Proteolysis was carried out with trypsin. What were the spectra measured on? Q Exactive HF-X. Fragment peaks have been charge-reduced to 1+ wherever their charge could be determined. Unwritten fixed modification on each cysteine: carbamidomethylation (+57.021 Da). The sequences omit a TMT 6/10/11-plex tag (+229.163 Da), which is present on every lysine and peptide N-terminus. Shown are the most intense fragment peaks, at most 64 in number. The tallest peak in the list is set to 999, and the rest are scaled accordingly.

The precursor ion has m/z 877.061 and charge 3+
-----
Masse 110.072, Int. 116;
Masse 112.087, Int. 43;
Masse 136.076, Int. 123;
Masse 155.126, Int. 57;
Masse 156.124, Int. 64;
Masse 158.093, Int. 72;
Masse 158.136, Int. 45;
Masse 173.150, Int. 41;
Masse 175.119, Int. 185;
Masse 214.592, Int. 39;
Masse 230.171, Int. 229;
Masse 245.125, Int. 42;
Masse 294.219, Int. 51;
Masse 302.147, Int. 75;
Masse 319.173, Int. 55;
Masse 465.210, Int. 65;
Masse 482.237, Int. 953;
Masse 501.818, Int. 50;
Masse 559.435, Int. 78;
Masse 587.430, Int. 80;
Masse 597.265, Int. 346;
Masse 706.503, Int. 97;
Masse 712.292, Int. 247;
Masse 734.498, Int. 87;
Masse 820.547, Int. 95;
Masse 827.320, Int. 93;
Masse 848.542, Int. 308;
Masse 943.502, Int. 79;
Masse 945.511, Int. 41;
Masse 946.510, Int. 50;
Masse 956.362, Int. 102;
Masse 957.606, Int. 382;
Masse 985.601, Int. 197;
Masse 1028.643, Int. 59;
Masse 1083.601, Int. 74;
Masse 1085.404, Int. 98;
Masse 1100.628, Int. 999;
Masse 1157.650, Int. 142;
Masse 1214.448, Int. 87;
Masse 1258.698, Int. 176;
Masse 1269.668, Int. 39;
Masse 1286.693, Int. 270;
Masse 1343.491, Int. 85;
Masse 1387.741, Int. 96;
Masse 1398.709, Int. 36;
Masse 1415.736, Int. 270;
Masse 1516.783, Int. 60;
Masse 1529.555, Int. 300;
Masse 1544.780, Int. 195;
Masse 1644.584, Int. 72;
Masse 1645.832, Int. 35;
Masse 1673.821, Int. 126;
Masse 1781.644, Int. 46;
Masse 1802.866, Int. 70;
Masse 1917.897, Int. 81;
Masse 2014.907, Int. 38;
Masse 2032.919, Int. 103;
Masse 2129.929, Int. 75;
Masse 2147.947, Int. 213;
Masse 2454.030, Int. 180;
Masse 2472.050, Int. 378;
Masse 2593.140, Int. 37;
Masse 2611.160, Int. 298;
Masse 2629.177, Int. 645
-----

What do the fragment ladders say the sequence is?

Precursor m/z 877.061 at 3+ works out to 2628.161 Da neutral mass.

y series, read from the C-terminus, beginning at water plus a proton (19.018):
y1 175.119: +156.101 = R
y3 319.173: +144.054 = possibly G + S
y4 482.237: +163.064 = Y
y5 597.265: +115.028 = D
y6 712.292: +115.027 = D
y7 827.320: +115.028 = D
y8 956.362: +129.042 = E
y9 1085.404: +129.042 = E
y10 1214.448: +129.044 = E
y11 1343.491: +129.043 = E
y 1529.555: +186.064 = possibly W, or A + D, or E + G
y 1644.584: +115.029 = D
y 1781.644: +137.060 = H
Taking the last y ion from MH+ leaves 847.52 = an unread stretch

b ions in order from the N-terminus, measured from a proton (1.007):
b1 587.430: +586.423 = K(+229.16) with the terminal +229.16
b2 734.498: +147.068 = F
b3 848.542: +114.044 = N
b4 985.601: +137.059 = H
b5 1100.628: +115.027 = D
b6 1157.650: +57.022 = G
b7 1286.693: +129.043 = E
b8 1415.736: +129.043 = E
b9 1544.780: +129.044 = E
b10 1673.821: +129.041 = E
b11 1802.866: +129.045 = E
b12 1917.897: +115.031 = D
b13 2032.919: +115.022 = D
b14 2147.947: +115.028 = D

The steps fix KFNHDGEEEEEDDDY{144.054}R, where a mass stands for residues that they leave open.

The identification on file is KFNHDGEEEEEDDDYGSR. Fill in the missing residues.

The gap of 144.054 is GS, calculated 144.053.
The peptide's calculated mass is 2628.162 Da.

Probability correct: 99%
Identified fragments:
175.119: y1
319.173: y3
482.237: y4
597.265: y5
712.292: y6
827.320: y7
956.362: y8
1085.404: y9
1214.448: y10
1343.491: y11
1529.555: y13
1644.584: y14
1781.644: y15
587.430: b1
294.219: b1 2+
734.498: b2
848.542: b3
985.601: b4
1100.628: b5
1157.650: b6
1286.693: b7
1415.736: b8
1544.780: b9
1673.821: b10
1802.866: b11
1917.897: b12
2032.919: b13
2147.947: b14
158.093: y1-NH3
245.125: y2-NH3
302.147: y3-NH3
465.210: y4-NH3
1083.601: b5-NH3
1269.668: b7-NH3
1398.709: b8-NH3
2014.907: b13-H2O
2129.929: b14-H2O
559.435: a1
706.503: a2
820.547: a3
957.606: a4
1258.698: a7
1387.741: a8
1516.783: a9
1645.832: a10
2629.177: precursor
110.072: imm(H)
112.087: imm(R-NH3)
136.076: imm(Y)
230.171: intact tag